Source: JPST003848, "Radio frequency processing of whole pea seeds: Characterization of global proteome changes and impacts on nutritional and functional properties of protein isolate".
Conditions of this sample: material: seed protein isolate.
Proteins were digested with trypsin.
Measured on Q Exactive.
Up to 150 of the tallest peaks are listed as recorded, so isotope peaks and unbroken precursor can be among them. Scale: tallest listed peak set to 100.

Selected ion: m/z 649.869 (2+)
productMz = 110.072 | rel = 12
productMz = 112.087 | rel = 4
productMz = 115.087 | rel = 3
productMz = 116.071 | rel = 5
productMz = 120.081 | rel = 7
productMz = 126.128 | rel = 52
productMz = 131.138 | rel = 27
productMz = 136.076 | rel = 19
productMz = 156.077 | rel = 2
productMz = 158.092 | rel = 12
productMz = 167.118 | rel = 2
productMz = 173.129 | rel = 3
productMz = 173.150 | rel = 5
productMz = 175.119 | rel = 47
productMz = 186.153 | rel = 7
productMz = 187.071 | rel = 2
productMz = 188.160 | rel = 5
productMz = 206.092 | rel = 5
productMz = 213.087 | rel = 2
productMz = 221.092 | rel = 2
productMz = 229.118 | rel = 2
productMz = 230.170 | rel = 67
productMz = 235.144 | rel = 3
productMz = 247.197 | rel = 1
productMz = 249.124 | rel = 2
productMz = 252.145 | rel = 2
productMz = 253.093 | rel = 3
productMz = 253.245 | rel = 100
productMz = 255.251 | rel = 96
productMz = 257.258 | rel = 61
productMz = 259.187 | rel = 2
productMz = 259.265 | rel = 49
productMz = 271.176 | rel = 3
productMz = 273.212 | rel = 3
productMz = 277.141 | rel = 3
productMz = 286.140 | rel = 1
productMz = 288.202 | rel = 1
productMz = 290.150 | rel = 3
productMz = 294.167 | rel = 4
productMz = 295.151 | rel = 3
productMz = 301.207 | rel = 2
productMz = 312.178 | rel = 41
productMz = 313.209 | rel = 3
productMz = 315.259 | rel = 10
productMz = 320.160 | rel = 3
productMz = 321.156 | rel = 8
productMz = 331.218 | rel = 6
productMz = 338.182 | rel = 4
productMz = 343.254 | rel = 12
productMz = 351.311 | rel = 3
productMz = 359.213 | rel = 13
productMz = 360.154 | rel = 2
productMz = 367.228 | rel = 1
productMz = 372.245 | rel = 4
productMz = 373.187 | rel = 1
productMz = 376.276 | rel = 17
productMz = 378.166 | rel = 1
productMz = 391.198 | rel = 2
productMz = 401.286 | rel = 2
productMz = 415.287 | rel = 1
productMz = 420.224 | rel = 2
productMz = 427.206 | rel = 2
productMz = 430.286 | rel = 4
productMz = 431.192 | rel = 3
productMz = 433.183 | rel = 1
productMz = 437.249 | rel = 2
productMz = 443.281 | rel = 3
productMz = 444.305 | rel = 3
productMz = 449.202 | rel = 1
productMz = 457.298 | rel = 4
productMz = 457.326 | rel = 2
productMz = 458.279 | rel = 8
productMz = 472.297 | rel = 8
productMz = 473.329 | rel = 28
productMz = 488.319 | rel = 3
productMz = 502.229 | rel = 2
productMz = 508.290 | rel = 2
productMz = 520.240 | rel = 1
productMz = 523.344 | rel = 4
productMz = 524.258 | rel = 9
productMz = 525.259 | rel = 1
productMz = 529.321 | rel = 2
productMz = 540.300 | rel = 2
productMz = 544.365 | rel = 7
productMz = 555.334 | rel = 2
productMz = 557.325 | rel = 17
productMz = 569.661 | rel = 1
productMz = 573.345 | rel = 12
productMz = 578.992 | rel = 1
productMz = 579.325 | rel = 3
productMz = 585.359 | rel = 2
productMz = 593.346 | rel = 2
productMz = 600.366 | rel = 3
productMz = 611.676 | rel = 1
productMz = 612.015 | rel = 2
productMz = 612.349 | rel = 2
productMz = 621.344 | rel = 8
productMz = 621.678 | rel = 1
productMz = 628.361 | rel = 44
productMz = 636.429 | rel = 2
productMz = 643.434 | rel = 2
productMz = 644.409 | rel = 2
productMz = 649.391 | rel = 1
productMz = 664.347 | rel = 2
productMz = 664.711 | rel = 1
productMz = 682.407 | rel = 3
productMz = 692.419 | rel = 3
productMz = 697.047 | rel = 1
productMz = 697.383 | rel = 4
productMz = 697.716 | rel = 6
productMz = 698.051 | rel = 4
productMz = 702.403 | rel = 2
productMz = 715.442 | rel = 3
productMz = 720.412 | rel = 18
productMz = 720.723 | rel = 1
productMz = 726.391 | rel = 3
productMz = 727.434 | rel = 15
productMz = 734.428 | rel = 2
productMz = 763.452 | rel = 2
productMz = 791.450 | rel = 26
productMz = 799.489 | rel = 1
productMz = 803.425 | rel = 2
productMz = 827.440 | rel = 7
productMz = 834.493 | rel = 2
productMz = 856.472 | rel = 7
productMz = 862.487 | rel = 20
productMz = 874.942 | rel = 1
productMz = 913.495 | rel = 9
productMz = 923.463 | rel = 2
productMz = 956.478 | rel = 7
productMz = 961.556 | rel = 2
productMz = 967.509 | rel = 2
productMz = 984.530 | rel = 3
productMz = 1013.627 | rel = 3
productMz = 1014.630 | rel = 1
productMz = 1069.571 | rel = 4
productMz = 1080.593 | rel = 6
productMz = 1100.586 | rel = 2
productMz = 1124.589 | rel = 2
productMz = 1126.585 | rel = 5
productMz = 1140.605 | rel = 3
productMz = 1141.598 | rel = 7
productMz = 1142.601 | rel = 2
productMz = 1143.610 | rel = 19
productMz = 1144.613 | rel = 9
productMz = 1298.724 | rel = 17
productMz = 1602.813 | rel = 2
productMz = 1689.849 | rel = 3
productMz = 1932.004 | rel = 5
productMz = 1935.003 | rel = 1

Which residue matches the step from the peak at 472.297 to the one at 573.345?
The separation is 101.048, consistent with threonine (T) at residue mass 101.048.

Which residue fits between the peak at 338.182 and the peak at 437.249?
The gap equals 99.067 and corresponds to valine (V), which has a residue mass of 99.068.

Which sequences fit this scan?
{"[TMT6plex]-LETFAAVYR": "99%"}

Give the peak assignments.
immonium R-NH3 at 112.09; immonium F at 120.08; tag reporter at 126.13; tag reporter at 131.14; immonium Y at 136.08; y(1)-NH3 at 158.09; y(1) at 175.12; whole tag at 230.17; int. FAA at 290.15; a(1) at 315.26; int. TFA at 320.16; y(2)-NH3 at 321.16; y(2) at 338.18; b(1) at 343.25; int. ETF-H2O at 360.15; int. ETF at 378.17; int. TFAA at 391.20; y(3)-NH3 at 420.22; y(3) at 437.25; a(2) at 444.31; int. ETFA at 449.20; b(2) at 472.30; y(4) at 508.29; b(3)-H2O at 555.33; b(3) at 573.35; y(5) at 579.33; a(4) at 692.42; b(4)-H2O at 702.40; b(4) at 720.41; y(6) at 726.39; a(5) at 763.45; b(5) at 791.45; y(7) at 827.44; a(6) at 834.49; b(6) at 862.49; y(8) at 956.48; b(7) at 961.56; precursor at 1298.72

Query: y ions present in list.
y1, y2, y3, y4, y5, y6, y7 and y8.

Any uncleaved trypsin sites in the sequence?
None.

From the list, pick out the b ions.
b1, b2, b3, b4, b5, b6 and b7.